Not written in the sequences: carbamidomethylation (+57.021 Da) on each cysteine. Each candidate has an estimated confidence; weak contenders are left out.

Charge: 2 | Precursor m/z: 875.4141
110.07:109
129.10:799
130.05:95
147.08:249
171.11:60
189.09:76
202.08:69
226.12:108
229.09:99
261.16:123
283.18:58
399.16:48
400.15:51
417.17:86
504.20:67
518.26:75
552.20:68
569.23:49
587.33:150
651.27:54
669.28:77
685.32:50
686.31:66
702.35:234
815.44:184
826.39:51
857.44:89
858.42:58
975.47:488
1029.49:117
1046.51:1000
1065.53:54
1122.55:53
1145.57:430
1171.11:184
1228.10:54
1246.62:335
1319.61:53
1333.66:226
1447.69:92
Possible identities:
  TSNNSTVACIDRNGLQ (very high, 99%)
Mods: only the fixed ones; Calculated mass: 1748.8112 Da; Mass error: +1.4 ppm; Share of listed intensity explained: 64%; Cleavages seen: 11 of 15; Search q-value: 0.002; From protein: Epidermal growth factor receptor (EGFR, P00533); Protein positions: 1041-1056; Taxon: Homo sapiens; Neutral mass: 1748.814 Da
Marked peaks: {"y1": 147.08, "y6": 702.35, "y7": 815.44, "y8": 975.47, "y9": 1046.51, "y10": 1145.57, "y11": 1246.62, "y12": 1333.66, "y13": 1447.69, "b2": 189.09, "b4": 417.17, "b5": 504.20, "b12": 1319.61, "y1-NH3": 130.05, "y6-NH3": 685.32, "b4-H2O": 399.16, "b4-NH3": 400.15, "b7-H2O": 686.31, "internal VA": 171.11, "internal SN": 202.08, "internal NN": 229.09}

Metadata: Organism of origin: Homo sapiens. The study asks how the H3K27M histone mutation shapes HLA class I peptide presentation in paediatric diffuse midline glioma. Patient-derived H3K27M-mutant cell lines and isogenic lines with the mutant allele knocked out were profiled by immunopeptidomics, basal and after IFN-gamma stimulation. This subset holds the untreated BT245 parental and knockout samples, each as two acetonitrile fraction pools. Sample conditions: strain: BT245; material: cells; genotype: H3K27M knockout (mutant H3F3A allele disrupted); health: diffuse midline glioma, H3K27-altered; treatment: untreated; medium: tumour stem medium; extract: HLA class I immunoprecipitation (W6/32). No protease step here; the peptides were measured undigested. The spectra come from Orbitrap Exploris 480, and fragmentation was by HCD.